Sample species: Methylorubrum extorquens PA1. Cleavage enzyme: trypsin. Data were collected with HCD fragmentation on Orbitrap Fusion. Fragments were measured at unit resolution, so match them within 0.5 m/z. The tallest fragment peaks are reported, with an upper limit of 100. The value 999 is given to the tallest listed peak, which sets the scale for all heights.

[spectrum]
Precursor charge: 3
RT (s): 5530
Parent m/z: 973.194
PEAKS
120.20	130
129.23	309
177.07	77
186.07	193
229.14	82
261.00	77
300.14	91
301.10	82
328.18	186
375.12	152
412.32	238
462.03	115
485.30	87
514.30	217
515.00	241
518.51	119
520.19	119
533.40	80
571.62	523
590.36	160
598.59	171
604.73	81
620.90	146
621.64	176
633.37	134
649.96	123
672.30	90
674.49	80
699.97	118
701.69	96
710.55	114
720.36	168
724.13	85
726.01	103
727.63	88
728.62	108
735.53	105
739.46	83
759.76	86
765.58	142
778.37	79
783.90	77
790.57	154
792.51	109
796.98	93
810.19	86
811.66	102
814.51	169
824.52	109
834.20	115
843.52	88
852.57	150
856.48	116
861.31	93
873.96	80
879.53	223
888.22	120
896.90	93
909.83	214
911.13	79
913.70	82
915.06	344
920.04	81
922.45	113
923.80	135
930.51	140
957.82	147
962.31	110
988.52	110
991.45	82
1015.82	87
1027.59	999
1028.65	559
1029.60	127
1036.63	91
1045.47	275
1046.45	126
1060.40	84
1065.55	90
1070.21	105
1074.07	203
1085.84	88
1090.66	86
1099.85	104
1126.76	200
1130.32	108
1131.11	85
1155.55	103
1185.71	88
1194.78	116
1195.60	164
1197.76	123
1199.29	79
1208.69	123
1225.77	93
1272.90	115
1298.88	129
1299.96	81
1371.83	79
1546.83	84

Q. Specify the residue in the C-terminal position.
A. Lysine, K.

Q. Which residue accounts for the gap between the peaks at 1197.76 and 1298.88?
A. The spacing comes out at 101.12. That corresponds to threonine (T), residue mass 101.05.

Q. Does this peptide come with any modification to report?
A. No, nothing to report.

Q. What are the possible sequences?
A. GFLGKPTLVNNVMTFTAVPYILEHGAK (99%)

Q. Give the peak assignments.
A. 120.20 imm F, 129.23 y1-18, 177.07 a2, 412.32 y4, 485.30 b5-18, 514.30 b10^2+ or y9^2+, 571.62 b11^2+, 620.90 b12^2+, 649.96 y12^2+, 814.51 b8, 930.51 y8, 1027.59 y9 or b10, 1126.76 y10, 1197.76 y11, 1199.29 y22-18^2+, 1298.88 y12, 1299.96 y12 isotope, 1371.83 b13, 1546.83 y14

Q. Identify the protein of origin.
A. Formate dehydrogenase (KEC54_25360, A0AAX3WHX1), residues 298 to 324 (shared; other genes: 2).